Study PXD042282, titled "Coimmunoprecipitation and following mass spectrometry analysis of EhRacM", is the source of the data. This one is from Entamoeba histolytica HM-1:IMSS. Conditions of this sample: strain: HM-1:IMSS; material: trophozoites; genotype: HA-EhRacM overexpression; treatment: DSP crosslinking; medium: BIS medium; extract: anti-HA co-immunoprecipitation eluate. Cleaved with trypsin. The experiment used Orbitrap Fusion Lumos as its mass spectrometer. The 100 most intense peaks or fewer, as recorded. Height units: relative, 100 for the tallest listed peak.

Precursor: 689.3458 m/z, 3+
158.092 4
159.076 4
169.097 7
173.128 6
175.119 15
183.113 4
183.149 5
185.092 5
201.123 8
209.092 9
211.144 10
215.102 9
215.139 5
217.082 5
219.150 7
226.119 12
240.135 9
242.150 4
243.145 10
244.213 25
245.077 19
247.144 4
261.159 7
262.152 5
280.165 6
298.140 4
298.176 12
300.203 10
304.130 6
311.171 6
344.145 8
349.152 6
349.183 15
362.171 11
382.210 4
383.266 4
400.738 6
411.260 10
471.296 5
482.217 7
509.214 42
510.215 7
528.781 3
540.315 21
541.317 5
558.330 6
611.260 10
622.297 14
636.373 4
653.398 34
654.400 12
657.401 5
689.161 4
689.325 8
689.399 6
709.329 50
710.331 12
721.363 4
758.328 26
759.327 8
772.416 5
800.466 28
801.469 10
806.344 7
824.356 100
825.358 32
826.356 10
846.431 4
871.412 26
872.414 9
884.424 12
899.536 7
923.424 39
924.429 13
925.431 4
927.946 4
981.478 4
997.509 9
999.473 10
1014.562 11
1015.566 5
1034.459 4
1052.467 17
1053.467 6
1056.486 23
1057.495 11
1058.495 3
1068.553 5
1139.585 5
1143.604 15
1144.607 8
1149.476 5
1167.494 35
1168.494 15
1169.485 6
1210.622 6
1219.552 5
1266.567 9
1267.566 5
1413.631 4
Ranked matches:
1. NKPSIIFVDEVDSLC(cam)SSR | 99%
Modified residues: carbamidomethylation on C15
Elemental formula: C88H144N24O31S
Calculated monoisotopic mass: 2065.0150 Da
Precursor mass error: +0.3 ppm
Backbone bonds with an ion: 14 of 17
Protein: Vacuolar sorting protein VPS4, putative (EHI_118900, C4LYN8)
Species: Entamoeba histolytica
Precursor neutral mass: 2065.016 Da
Fragment matches: 175.119 -> y1; 262.152 -> y2; 349.183 -> y3; 509.214 -> y4; 622.297 -> y5; 709.329 -> y6; 824.356 -> y7; 923.424 -> y8; 1052.467 -> y9; 1167.494 -> y10; 1266.567 -> y11; 1413.631 -> y12; 243.145 -> b2; 540.315 -> b5; 653.398 -> b6; 800.466 -> b7; 400.738 -> b7++; 899.536 -> b8; 1014.562 -> b9; 1143.604 -> b10; 158.092 -> y1-NH3; 806.344 -> y7-H2O; 1034.459 -> y9-H2O; 1149.476 -> y10-H2O; 226.119 -> b2-NH3; 636.373 -> b6-NH3; 173.128 -> int SI-CO; 183.113 -> int SI-H2O; 185.092 -> int PS; 201.123 -> int SI; 215.102 -> int VD; 217.082 -> int DE-CO; 219.150 -> int FV-CO; 245.077 -> int DE; 247.144 -> int FV; 261.159 -> int IF; 280.165 -> int PSI-H2O; 298.176 -> int PSI; 344.145 -> int VDE; 362.171 -> int FVD; 411.260 -> int PSII; 558.330 -> int PSIIF; 657.401 -> int PSIIFV; 510.215 -> y4 M+1; 541.317 -> b5 M+1; 654.400 -> b6 M+1; 710.331 -> y6 M+1; 801.469 -> b7 M+1; 825.358 -> y7 M+1; 826.356 -> y7 M+2; 924.429 -> y8 M+1; 925.431 -> y8 M+2; 1015.566 -> b9 M+1; 1053.467 -> y9 M+1; 1144.607 -> b10 M+1; 1168.494 -> y10 M+1; 1267.566 -> y11 M+1
Probable co-eluting peptide: GTYGQLFEC(cam)FR [z=2] - 159.076 -> b2; 482.217 -> y3; 611.260 -> y4; 758.328 -> y5; 871.412 -> y6; 999.473 -> y7; 1056.486 -> y8; 1219.552 -> y9